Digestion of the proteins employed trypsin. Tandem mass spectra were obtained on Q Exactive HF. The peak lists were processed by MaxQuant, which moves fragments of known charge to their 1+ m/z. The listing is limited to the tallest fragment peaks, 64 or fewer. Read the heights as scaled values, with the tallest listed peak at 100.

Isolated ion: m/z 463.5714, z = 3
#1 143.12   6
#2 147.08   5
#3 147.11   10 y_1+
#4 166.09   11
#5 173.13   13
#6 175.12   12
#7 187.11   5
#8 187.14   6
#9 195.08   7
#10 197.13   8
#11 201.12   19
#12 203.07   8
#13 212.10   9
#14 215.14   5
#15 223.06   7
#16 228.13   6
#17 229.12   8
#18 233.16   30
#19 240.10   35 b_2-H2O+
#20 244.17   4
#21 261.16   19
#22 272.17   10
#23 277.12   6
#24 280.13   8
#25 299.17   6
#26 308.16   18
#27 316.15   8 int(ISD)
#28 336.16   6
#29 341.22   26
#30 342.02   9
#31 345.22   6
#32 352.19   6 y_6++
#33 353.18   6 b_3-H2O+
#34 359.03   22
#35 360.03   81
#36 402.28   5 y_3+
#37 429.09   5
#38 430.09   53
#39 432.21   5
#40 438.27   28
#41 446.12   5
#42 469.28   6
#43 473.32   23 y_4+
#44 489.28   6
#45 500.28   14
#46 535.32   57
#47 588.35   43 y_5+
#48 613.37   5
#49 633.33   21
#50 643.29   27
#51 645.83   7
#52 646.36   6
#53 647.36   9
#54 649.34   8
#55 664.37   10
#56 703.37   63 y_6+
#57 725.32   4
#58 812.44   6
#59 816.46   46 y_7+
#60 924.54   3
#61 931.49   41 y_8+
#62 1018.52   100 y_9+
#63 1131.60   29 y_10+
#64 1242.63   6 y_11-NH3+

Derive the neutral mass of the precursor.
A neutral mass of 1387.692 Da follows from (m/z − 1.00728) × 3.

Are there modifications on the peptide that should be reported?
No modifications to list.

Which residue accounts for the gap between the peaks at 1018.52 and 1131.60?
The residue matching the gap of 113.08 is leucine or isoleucine (L/I), residue mass 113.08.

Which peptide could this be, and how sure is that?
EQISDIDDAVRK - 0.99

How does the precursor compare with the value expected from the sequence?
Calculated m/z: 463.5721; error: -1.4 ppm.

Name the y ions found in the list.
y1, y3, y4, y5, y6, y7, y8, y9 and y10.

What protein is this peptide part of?
Activated RNA polymerase II transcriptional coactivator p15 (Sub1, P11031), residues 115 to 126.